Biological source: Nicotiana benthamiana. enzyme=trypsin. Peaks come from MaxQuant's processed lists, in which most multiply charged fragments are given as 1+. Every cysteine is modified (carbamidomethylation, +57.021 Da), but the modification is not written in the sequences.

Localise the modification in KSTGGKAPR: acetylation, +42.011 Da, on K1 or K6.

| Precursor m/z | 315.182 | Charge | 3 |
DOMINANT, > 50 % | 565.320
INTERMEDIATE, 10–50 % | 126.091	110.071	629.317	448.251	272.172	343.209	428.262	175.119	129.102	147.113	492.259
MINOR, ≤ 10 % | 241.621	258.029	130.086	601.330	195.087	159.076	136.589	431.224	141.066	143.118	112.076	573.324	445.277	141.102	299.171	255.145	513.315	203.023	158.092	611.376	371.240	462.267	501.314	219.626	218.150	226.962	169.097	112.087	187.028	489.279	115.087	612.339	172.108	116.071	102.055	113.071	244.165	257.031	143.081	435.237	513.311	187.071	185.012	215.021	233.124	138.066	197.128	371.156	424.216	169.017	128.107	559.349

Compatible with b5 at 431.224 and y4 at 513.315: K6. Not compatible: K1. So it is K6: KSTGGK[Acetyl]APR.

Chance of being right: 90%
Matched peaks: immonium K(ac)-NH3 = 126.091, y2 = 272.172, y3 = 343.209, y1 = 175.119, b6 = 601.330, y2 2+ = 136.589, b5 = 431.224, immonium K(ac) = 143.118, b3-H2O = 299.171, y2-NH3 = 255.145, y4 = 513.315, y1-NH3 = 158.092, immonium R-NH3 = 112.087, y3 2+ = 172.108